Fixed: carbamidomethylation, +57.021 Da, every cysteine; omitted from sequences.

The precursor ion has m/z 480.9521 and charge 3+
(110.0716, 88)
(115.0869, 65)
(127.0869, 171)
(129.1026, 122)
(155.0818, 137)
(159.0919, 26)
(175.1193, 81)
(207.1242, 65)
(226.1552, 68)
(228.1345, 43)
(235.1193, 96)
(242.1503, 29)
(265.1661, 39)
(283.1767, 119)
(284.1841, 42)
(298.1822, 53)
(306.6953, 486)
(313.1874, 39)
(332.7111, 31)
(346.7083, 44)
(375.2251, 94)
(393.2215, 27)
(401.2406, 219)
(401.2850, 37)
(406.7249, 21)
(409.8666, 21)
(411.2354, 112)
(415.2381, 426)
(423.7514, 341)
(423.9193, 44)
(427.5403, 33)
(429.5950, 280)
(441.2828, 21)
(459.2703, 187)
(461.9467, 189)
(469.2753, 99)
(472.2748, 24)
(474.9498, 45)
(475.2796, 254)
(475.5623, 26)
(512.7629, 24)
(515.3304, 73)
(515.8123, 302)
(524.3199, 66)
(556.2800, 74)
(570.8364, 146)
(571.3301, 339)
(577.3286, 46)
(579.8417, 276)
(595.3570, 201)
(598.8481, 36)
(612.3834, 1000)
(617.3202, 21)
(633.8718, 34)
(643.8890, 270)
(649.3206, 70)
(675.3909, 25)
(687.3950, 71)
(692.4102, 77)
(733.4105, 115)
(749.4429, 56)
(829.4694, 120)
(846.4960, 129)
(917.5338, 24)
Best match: GPKQLAPHPNIIR
Confidence: secure
Other contenders: none found
Modifications: none
Formula: C65H109N21O16
Calculated monoisotopic mass: 1439.8361 Da
Explained intensity: 83%
Bonds covered: 12 of 12
Precursor neutral mass: 1439.834 Da
Order not fixed by the main ion series: none
Peak identities:
imm H	110.0716
a2	127.0869
b2	155.0818
y1	175.1193
internal-PH-CO	207.1242
internal-PK	226.1552
internal-NI	228.1345
internal-PH	235.1193
internal-QL	242.1503
b3-H2O	265.1661
b3	283.1767
b6^2+	298.1822
y5^2+	306.6953
internal-QLA	313.1874
b7^2+	346.7083
y6^2+	375.2251
b4-H2O	393.2215
y3	401.2850
b8-NH3^2+	406.7249
b4	411.2354
b8^2+	415.2381
y7^2+	423.7514
y11^3+	429.5950
internal-KQLA	441.2828
y8^2+	459.2703
y12^3+	461.9467
prec-H2O^3+	474.9498
prec-NH3^3+	475.2796
y4	515.3304
y9^2+	515.8123
b5	524.3199
y10-NH3^2+	571.3301
b11^2+	577.3286
y10^2+	579.8417
b6	595.3570
y5	612.3834
b12^2+	633.8718
y11^2+	643.8890
b7	692.4102
y6	749.4429
b8	829.4694
y7	846.4960
y8	917.5338

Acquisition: Peptide fragmentation: HCD. The peptides are synthetic standards.